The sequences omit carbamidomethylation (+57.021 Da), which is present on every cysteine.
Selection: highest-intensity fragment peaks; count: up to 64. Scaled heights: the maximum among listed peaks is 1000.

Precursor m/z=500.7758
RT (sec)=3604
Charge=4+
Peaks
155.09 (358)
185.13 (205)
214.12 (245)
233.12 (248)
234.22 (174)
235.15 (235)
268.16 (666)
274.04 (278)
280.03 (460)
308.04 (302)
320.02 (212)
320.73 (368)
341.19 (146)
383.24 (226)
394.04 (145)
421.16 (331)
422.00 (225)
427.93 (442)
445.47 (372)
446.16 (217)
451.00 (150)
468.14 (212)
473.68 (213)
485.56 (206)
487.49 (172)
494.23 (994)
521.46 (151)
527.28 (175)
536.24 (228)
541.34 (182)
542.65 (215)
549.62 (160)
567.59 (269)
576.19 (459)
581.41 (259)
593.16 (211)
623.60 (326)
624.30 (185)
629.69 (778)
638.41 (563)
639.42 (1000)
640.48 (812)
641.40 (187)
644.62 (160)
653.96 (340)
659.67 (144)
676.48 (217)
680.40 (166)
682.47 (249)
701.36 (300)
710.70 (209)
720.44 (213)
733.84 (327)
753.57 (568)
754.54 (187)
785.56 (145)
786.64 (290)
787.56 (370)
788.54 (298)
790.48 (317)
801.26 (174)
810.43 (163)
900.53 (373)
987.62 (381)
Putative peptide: LCFLDK[Label:13C(6)15N(2)]VEPHATIAEIK[Label:13C(6)15N(2)]
Match confidence: near certain
Mods: a heavy SILAC label on K6 and a heavy SILAC label on K17
Elemental formula: C78[13C]12H146N18[15N]4O26S
Theoretical neutral mass: 1999.0783 Da
Precursor error: -2.1 ppm
Matched intensity: 33%
Cleavages seen: 11 of 16
Residues whose order the peaks leave open: K6-E8, P9-H10, I13-E15
Fragment matches: 494.23: y9++, 629.69: y16+++, 268.16: y2, 753.57: y7, 987.62: y9, 155.09: y1, 421.16: b3, 733.84: y13++, 790.48: y14++, 701.36: b12-H2O++, 274.04: b2, 581.41: y5, 682.47: y6, 676.48: y12++, 754.54: y7 isotope, 624.30: b10++, 659.67: b11++

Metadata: organism=Homo sapiens. SILAC-labelled HEK293 Flp-In T-REx cells, siRNA knockdown for 72 h, equal lysate amounts mixed, urea lysis, reduction/alkylation, tryptic in-solution digestion; Vanquish Neo UHPLC coupled to Orbitrap Ascend Tribrid. Experimental condition: strain: HEK293 Flp-In T-REx; material: whole cell lysate; medium: SILAC DMEM high glucose with 10% dialyzed FBS; time: 72 h after siRNA transfection; silac mix: TRABD siRNA versus non-targeting siRNA. The digesting enzyme was trypsin. Spectra from Orbitrap Ascend, fragmentation method HCD. Expect fragment mass errors of up to 0.5 m/z.